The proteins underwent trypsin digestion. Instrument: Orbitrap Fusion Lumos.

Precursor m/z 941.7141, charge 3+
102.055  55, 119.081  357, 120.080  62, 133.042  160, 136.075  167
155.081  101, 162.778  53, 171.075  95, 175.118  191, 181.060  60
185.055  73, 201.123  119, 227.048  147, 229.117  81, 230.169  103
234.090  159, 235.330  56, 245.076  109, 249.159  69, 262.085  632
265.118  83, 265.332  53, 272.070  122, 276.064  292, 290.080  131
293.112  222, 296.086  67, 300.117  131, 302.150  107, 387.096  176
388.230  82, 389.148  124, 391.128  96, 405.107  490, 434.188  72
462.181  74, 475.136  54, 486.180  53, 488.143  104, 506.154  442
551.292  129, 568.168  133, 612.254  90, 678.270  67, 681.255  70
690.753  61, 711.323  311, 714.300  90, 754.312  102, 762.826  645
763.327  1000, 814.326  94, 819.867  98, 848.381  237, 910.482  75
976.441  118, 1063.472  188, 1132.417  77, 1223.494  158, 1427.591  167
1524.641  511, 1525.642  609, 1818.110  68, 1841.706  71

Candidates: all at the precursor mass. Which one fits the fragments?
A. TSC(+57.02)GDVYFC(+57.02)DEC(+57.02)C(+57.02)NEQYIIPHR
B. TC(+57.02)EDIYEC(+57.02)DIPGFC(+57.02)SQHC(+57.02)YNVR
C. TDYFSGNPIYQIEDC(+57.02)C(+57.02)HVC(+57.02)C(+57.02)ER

Answer: B

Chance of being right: 0.99
Peaks accounted for:
- 102.055: immonium E
- 120.080: immonium F
- 133.042: immonium C(cam)
- 136.075: immonium Y
- 155.081: internal PG
- 175.118: y1+
- 201.123: internal DI-CO
- 229.117: internal DI
- 234.090: a2+
- 245.076: internal ED
- 262.085: b2+
- 265.118: internal YE-CO
- 272.070: internal C(+57.02)E-H2O
- 276.064: internal C(+57.02)D
- 290.080: internal C(+57.02)E
- 293.112: internal YE
- 302.150: internal PGF
- 387.096: internal C(+57.02)ED-H2O
- 388.230: y3+
- 389.148: internal C(+57.02)DI
- 391.128: b3+
- 405.107: internal C(+57.02)ED
- 462.181: internal PGFC(+57.02)
- 488.143: b4-H2O+
- 506.154: b4+
- 551.292: y4+
- 568.168: internal YEC(+57.02)D
- 612.254: y9++
- 711.323: y5+
- 714.300: y11++
- 754.312: y12-NH3++
- 762.826: y12++
- 763.327: y12++ isotope
- 848.381: y6+
- 976.441: y7+
- 1063.472: y8+
- 1223.494: y9+
- 1427.591: y11+
- 1524.641: y12+
- 1525.642: y12+ isotope